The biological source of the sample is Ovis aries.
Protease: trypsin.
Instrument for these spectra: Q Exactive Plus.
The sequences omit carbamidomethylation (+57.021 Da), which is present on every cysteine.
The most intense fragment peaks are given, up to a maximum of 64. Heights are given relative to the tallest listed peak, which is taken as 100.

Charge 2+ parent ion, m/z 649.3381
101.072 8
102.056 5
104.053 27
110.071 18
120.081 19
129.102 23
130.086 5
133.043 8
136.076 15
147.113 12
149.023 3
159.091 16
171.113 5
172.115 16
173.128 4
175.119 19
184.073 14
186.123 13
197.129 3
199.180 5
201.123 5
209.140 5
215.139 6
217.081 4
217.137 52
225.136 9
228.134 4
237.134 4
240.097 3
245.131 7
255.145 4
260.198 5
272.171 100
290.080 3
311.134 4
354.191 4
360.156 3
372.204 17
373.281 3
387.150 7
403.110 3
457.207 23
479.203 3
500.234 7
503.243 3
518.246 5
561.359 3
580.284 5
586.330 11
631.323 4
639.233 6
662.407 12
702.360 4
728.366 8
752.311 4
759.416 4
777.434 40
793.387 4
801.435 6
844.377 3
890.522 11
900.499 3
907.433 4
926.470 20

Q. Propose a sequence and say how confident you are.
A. GKWPTPPFDPR
Reliability: 99%

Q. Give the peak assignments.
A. y2 at 272.17, internal PPFD at 457.21, y8 at 926.47, y1 at 175.12, imm F at 120.08, b3 at 372.20, imm W at 159.09, b2 at 186.12, y6 at 728.37, b3-H2O at 354.19, y2-NH3 at 255.15, y5 at 631.32, internal PFD at 360.16

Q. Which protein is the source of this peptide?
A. Cytochrome c oxidase subunit (JEQ12_005717, A0A836A2Y2), residues 12 to 22; the same sequence is also encoded elsewhere (other genes: 1).

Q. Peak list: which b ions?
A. b2 and b3.

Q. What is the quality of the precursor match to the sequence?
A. By calculation the m/z is 649.3380, which means an error of +0.1 ppm.

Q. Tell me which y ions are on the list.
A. y1, y2, y5, y6 and y8.